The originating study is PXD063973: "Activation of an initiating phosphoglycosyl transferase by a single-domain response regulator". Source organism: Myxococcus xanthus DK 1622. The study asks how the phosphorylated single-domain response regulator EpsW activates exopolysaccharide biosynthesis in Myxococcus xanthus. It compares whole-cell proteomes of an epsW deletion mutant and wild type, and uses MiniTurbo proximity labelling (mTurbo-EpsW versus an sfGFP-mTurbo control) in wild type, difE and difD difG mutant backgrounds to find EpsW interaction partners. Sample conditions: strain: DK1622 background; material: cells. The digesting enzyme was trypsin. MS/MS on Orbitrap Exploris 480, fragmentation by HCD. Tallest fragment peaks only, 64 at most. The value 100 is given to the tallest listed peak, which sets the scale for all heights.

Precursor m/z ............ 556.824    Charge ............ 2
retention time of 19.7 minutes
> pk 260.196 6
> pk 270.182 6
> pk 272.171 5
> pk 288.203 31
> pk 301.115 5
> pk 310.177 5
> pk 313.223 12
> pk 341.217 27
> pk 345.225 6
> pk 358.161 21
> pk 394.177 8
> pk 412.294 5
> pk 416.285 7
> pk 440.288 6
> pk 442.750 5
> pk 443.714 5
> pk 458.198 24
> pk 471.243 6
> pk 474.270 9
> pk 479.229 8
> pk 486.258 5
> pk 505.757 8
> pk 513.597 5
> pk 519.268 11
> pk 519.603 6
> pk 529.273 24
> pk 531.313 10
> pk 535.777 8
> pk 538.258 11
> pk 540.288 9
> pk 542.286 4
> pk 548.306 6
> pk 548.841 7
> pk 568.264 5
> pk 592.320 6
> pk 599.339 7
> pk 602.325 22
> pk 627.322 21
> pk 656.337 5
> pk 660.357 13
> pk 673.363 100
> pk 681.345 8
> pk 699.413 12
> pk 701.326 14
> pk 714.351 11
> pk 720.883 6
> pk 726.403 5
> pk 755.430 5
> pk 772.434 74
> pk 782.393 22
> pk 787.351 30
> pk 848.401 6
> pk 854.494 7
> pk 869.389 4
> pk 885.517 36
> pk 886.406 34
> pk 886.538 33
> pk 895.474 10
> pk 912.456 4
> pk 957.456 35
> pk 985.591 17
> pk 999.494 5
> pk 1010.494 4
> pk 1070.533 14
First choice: AGVLVAQEVAR (confident)
PTMs: none; Formula: C48H85N15O15; Bonds covered: 6 of 10; Stretches of unproven order: A1-V3, V9-R11
Annotation:
- 345.225: y3
- 474.270: y4
- 602.325: y5
- 673.363: y6
- 772.434: y7
- 885.517: y8
- 341.217: b4
- 440.288: b5
- 656.337: y6-NH3
- 313.223: a4
- 412.294: a5
- 548.306: p-NH3++
- 270.182: GVL internal
Probable co-eluting peptide: LKDEIIAVC(+57.02)SHDLR (3+), giving y2 288.203, b4 486.258, y4 540.288, b5 599.339, y5 627.322, y6 787.351, y8 957.456